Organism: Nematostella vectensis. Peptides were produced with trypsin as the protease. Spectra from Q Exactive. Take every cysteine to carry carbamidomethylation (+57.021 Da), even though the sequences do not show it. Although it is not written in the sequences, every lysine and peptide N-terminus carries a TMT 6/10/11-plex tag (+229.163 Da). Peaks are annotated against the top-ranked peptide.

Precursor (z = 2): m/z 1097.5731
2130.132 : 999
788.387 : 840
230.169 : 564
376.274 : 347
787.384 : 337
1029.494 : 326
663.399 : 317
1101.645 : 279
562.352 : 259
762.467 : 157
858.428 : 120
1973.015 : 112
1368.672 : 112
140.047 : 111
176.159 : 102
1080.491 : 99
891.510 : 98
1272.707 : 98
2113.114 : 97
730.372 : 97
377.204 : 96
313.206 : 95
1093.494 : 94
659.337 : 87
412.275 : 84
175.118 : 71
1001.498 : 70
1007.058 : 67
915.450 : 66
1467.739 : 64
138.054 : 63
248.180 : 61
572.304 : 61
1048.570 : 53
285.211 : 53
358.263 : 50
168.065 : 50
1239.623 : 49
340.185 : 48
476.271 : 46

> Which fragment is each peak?
376.274: y1
562.352: y2
663.399: y3
762.467: y4
891.510: y5
1101.645: y7
1272.707: y9
377.204: b1
476.271: b2
1093.494: b8
358.263: y1-H2O
412.275: b2-CH4SO
572.304: b3-CH4SO
659.337: b4-CH4SO
730.372: b5-CH4SO
858.428: b6-CH4SO
915.450: b7-CH4SO
1029.494: b8-CH4SO
1239.623: b10-CH4SO
1368.672: b11-CH4SO
1467.739: b12-CH4SO
340.185: internal PIE
230.169: whole tag

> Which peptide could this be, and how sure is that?
1) M(ox)VCSAQGNPIEVTWK (very strong)

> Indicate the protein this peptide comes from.
Ig-like domain-containing protein (NEMVEDRAFT_v1g246645, A7SPS4), residues 269 to 283.

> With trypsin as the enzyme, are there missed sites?
No site was missed.